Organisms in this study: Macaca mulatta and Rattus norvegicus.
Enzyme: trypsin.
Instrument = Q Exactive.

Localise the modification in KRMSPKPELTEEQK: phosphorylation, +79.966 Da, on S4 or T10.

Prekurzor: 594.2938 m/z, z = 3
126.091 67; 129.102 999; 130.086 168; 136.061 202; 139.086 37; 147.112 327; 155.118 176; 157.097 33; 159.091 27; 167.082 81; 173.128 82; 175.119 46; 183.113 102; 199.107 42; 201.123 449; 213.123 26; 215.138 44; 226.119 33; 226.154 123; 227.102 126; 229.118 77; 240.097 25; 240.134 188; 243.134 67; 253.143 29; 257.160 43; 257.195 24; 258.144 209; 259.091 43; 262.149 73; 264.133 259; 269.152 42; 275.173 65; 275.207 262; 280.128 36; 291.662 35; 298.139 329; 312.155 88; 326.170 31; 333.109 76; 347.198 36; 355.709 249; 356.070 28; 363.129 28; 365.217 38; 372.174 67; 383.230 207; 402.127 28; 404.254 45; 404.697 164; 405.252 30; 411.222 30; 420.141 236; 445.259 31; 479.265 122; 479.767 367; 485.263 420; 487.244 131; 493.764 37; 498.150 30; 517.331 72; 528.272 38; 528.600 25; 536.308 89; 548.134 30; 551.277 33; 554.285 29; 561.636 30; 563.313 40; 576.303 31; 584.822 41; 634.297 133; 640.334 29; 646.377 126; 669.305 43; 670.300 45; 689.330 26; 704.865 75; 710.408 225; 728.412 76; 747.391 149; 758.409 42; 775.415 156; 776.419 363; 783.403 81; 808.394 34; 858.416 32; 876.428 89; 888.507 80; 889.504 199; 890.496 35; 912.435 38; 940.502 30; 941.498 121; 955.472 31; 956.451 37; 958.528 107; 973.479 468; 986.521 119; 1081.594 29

The modification lies on S4, hence KRMS(ph)PKPELTEEQK. S4, not T10, is consistent with b6++ at 404.697, y6 at 747.391 and y8 at 973.479.

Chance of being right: 99%
Fragment matches: [(129.102, "y1-H2O"), (973.479, "y8"), (485.263, "b4-H3PO4"), (147.112, "y1"), (355.709, "b6-H3PO4++"), (710.408, "b6-H3PO4"), (258.144, "y2-NH3"), (130.086, "y1-NH3"), (404.697, "b6++"), (747.391, "y6"), (634.297, "y5"), (487.244, "y8++"), (876.428, "y7"), (704.865, "b12-H3PO4++"), (243.134, "b4-H3PO4++"), (275.173, "y2"), (257.160, "y2-H2O"), (956.451, "y8-NH3"), (291.662, "b5-H3PO4++"), (808.394, "b6"), (858.416, "y7-H2O"), (955.472, "y8-H2O"), (561.636, "precursor-H3PO4+++"), (689.330, "b11++")]